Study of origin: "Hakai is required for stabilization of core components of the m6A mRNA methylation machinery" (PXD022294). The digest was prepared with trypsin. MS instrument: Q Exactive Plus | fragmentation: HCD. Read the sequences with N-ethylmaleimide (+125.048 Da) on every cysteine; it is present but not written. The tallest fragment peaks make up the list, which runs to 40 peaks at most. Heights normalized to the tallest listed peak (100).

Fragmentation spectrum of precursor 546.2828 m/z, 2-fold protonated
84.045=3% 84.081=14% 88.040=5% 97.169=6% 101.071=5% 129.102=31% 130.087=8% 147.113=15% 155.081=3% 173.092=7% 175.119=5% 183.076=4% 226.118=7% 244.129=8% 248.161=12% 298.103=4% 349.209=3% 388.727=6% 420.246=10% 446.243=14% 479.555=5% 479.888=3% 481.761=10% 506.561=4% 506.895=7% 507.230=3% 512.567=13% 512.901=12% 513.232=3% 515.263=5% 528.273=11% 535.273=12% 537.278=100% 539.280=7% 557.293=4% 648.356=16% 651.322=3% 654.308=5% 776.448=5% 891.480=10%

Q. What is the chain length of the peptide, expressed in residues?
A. 10 residues.

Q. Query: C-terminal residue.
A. K (lysine).

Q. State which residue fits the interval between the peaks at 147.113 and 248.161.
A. Gap of 101.048 observed, consistent with residue mass 101.048 for threonine (T).

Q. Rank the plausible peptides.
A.
1. EADKIDATTK	99%

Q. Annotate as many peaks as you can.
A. 84.045 = imm. E-H2O, 84.081 = imm. K-NH3, 88.040 = imm. D, 129.102 = y1-H2O, 130.087 = y1-NH3, 147.113 = y1, 173.092 = a2, 183.076 = b2-H2O, 244.129 = internal-DK, 248.161 = y2, 298.103 = b3-H2O, 349.209 = y3, 388.727 = y7++, 420.246 = y4, 446.243 = y8++, 481.761 = y9++, 535.273 = y5, 537.278 = precursor-H2O++, 539.280 = b5-H2O, 557.293 = b5, 648.356 = y6, 654.308 = b6-H2O, 776.448 = y7, 891.480 = y8

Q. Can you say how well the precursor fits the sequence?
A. +0.4 ppm, based on a calculated m/z of 546.2826.